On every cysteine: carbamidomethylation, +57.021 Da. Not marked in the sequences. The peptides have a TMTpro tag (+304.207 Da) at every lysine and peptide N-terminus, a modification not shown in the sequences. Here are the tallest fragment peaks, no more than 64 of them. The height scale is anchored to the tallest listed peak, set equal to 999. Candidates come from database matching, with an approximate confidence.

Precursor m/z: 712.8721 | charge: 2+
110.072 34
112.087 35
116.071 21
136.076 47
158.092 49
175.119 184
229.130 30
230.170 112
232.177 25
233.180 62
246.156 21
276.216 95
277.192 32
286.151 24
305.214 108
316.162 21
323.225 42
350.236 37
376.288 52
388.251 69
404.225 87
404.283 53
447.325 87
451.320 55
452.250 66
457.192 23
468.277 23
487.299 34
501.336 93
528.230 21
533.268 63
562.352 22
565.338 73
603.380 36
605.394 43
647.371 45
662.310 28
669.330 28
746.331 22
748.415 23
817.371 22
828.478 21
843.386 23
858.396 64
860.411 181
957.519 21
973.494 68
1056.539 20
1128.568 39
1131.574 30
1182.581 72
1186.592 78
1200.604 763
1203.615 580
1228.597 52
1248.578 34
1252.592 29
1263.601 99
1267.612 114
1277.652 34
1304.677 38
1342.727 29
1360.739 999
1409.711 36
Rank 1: M[+15.9949]IPTEEASAR [0.99]
PTMs: oxidation on M1
Explained intensity: 22%
Bonds covered: 7 of 9
Measured neutral mass: 1423.730 Da
Residues the ladder does not order: P3-T4, A7-S8
Labelled peaks: 112.087 [Imm-R-17], 158.092 [y1-17], 175.119 [y1], 229.130 [y2-17], 246.156 [y2], 305.214 [cleaved tag], 316.162 [y3-17], 404.225 [y4], 452.250 [b1], 501.336 [b2-64], 533.268 [y5], 565.338 [b2], 662.310 [y6], 746.331 [y7-17], 828.478 [b5-64], 843.386 [y8-17], 860.411 [y8], 957.519 [b6-64], 973.494 [y9]

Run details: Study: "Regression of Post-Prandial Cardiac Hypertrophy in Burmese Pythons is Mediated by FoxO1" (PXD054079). The sample was sourced from Python bivittatus. Sample details: material: heart ventricle tissue; mixed: pooled feeding timepoints (TMT multiplex). Proteins were proteolysed with trypsin. MS instrument: Q Exactive HF-X. Fragments with a clear isotope pattern were recalculated as singly charged ions.